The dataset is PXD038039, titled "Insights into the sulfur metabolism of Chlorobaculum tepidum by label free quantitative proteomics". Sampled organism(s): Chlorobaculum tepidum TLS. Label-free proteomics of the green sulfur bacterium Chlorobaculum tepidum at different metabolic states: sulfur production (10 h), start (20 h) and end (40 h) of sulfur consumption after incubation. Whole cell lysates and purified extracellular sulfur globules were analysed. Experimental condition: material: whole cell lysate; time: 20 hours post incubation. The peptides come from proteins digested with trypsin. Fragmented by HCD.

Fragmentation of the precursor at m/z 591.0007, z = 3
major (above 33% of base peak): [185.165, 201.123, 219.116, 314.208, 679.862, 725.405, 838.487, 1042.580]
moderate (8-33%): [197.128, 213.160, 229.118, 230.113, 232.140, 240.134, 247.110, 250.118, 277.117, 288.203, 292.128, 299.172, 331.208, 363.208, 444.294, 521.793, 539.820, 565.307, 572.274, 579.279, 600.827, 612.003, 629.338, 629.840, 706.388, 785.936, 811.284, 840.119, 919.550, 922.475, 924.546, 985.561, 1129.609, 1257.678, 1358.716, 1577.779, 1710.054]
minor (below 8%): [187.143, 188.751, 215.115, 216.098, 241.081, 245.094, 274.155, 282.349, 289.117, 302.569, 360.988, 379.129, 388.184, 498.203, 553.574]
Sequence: TVLVTGASGFIGSHLVGR 99%
Modifications: none
Theoretical neutral mass: 1769.9788 Da
Intensity explained: 68%
Species: Chlorobaculum tepidum
Peaks accounted for: int(VL-CO) = 185.165, b2 = 201.123, int(VL) = 213.160, y2-NH3 = 215.115, int(GAS) = 216.098, int(TGA) = 230.113, y2 = 232.140, int(SGF) = 292.128, b3 = 314.208, y3 = 331.208, y7^2 = 363.208, y4 = 444.294, y10^2 = 521.793, y11^2 = 565.307, y12^2 = 600.827, y13^2 = 629.338, y13^2 iso1 = 629.840, y14^2 = 679.862, y7 = 725.405, y16^2 = 785.936, y8 = 838.487, y9 = 985.561, y10 = 1042.580, y11 = 1129.609, y13 = 1257.678, y14 = 1358.716